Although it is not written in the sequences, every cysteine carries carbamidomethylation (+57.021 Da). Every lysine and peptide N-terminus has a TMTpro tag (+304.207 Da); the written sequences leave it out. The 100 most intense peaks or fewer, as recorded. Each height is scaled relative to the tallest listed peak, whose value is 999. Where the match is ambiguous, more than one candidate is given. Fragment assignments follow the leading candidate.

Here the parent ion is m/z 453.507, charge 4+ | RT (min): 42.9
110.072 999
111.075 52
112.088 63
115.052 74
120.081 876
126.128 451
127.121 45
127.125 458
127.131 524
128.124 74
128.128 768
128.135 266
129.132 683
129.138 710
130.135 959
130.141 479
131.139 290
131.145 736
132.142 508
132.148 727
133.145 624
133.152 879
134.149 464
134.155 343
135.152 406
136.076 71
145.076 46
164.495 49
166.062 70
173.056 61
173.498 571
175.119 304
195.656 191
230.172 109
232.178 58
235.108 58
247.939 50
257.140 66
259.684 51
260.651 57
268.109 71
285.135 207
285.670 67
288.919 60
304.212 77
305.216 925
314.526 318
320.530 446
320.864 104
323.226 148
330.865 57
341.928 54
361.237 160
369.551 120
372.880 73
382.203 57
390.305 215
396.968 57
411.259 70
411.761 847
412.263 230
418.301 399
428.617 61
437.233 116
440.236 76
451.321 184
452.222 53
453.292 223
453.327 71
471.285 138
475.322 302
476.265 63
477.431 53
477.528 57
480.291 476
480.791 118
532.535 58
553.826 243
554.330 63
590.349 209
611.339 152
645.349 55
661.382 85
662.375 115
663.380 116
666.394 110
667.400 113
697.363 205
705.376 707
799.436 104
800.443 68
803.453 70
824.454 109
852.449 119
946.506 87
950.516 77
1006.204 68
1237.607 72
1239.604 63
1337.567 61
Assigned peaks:
110.072 → imm. H
111.075 → imm. H M+1
112.088 → imm. R-NH3
120.081 → imm. F
126.128 → reporter
127.121 → reporter
127.125 → reporter
127.131 → reporter
128.124 → reporter
128.128 → reporter
128.135 → reporter
129.132 → reporter
129.138 → reporter
130.135 → reporter
130.141 → reporter
131.139 → reporter
131.145 → reporter
132.142 → reporter
132.148 → reporter
133.145 → reporter
133.152 → reporter
134.149 → reporter
134.155 → reporter
135.152 → reporter
173.056 → internal-GN[Deamidated]
175.119 → y1+
257.140 → internal-FH-CO
285.135 → internal-FH
304.212 → y2++
305.216 → intact tag
320.530 → y5+++
320.864 → y5+++ M+1
361.237 → y3++
369.551 → y6+++
390.305 → a1+
411.761 → y4++
412.263 → y4++ M+1
418.301 → b1+
471.285 → y5-H2O++
475.322 → b2+
480.291 → y5++
480.791 → y5++ M+1
553.826 → y6++
554.330 → y6++ M+1
590.349 → b3+
611.339 → y7++
697.363 → y9++
705.376 → b4+
824.454 → a5+
852.449 → b5+
Proposed peptide: LGN[Deamidated]DFHTNKR
Probability: 0.99
Not ruled out: none
Modifications: deamidation on N3
Calculated mass: 1809.9983 Da
Share of listed intensity explained: 80%
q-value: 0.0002
Observed mass: 1809.999 Da
Order not shown by the fragments: none

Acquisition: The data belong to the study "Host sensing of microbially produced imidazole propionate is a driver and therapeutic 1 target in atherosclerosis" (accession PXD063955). Organism: Mus musculus. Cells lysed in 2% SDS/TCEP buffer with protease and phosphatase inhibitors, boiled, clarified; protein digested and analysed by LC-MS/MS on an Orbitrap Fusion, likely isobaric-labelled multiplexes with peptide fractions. For digestion, trypsin was used. Instrument and fragmentation method: Orbitrap Fusion, HCD.